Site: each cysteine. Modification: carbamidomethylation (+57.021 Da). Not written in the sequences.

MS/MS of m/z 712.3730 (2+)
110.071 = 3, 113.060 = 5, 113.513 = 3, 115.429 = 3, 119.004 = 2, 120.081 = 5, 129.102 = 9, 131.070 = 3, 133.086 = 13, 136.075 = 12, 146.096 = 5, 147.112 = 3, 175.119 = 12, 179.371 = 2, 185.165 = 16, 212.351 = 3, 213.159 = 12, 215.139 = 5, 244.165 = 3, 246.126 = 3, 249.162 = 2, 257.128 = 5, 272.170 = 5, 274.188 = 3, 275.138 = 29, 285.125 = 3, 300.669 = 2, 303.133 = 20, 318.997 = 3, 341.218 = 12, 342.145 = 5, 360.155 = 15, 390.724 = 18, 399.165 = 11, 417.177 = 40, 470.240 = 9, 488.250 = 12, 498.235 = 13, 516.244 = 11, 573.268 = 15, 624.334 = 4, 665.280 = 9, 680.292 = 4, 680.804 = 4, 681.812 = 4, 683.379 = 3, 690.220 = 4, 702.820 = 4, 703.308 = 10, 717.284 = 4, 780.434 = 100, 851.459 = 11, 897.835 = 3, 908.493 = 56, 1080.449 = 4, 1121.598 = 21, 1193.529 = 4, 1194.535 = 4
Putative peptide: (+26.02)-EFGGVGAPPSPGVAR (0.85)
Modified residues: an acetaldehyde adduct on the N-terminus
Calculated mass: 1422.7256 Da
Precursor mass error: +4.1 ppm
Cleavages seen: 8 of 14
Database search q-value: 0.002
Species: Mus musculus
Observed mass: 1422.731 Da
Assigned peaks: 120.081: Imm-F; 175.119: y1; 275.138: a2; 285.125: b2-18; 303.133: b2; 342.145: b3-18; 360.155: b3; 390.724: y8(2+); 399.165: b4-18; 417.177: b4; 488.250: a5; 498.235: b5-18; 516.244: b5; 573.268: b6; 683.379: y7; 780.434: y8; 851.459: y9; 908.493: y10; 1121.598: y13

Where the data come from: Sampled organism(s): Mus musculus. Protease used: trypsin. Spectra from Q Exactive, fragmentation method HCD.